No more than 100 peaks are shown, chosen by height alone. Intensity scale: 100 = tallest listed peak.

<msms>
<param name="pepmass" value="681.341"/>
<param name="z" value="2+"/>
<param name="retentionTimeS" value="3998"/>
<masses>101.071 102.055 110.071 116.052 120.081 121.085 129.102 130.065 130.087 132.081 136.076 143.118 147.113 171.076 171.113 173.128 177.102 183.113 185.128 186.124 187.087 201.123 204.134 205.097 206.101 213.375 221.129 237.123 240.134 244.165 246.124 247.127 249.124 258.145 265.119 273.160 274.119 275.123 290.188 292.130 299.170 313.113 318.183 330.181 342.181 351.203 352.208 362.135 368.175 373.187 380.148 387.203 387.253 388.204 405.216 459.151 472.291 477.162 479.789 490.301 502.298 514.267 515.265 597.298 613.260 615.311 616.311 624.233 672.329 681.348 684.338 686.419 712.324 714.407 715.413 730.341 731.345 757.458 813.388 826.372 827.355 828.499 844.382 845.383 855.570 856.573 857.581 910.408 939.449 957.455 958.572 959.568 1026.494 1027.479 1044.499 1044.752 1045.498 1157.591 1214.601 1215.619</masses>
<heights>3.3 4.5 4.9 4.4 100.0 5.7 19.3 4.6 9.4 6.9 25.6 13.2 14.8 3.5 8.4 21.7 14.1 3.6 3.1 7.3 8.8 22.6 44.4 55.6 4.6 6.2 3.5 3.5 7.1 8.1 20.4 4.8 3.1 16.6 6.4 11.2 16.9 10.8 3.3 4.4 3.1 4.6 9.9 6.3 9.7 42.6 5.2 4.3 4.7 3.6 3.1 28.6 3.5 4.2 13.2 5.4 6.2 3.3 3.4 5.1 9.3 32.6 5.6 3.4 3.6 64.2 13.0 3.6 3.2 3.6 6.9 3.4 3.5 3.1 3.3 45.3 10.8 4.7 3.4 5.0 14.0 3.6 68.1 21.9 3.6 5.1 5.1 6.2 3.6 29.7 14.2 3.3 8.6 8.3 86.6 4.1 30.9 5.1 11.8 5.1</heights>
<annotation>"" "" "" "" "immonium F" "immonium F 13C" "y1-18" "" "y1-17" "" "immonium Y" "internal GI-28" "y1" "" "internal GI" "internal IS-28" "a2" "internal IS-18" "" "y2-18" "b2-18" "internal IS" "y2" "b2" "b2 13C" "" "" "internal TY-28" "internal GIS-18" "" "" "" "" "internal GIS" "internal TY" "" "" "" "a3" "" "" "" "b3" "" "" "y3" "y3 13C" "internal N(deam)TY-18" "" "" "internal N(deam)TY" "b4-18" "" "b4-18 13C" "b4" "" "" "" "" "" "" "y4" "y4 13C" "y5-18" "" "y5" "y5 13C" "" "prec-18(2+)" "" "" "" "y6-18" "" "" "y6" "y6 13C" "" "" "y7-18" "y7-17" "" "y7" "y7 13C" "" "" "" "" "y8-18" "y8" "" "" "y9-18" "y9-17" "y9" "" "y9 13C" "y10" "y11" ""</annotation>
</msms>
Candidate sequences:
1) FGISLNN(deam)TYFGK	near certain
Formula: C64H92N14O19 | Share of listed intensity explained: 78% | Backbone bonds with an ion: 11 of 11 | Precursor neutral mass: 1360.667 Da

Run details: The analysed material came from Maribacter sp. MAR_2009_72. Sample details: strain: MAR_2009_72 (DSM 29384); material: cells; medium: HaHa_100V with 0.3 g/L casamino acids; treatment: galactose; dose: 2 g/L; time: harvest at OD600 0.25. Digestion: trypsin. Peptides were fragmented with HCD and the spectra were recorded on Q Exactive HF.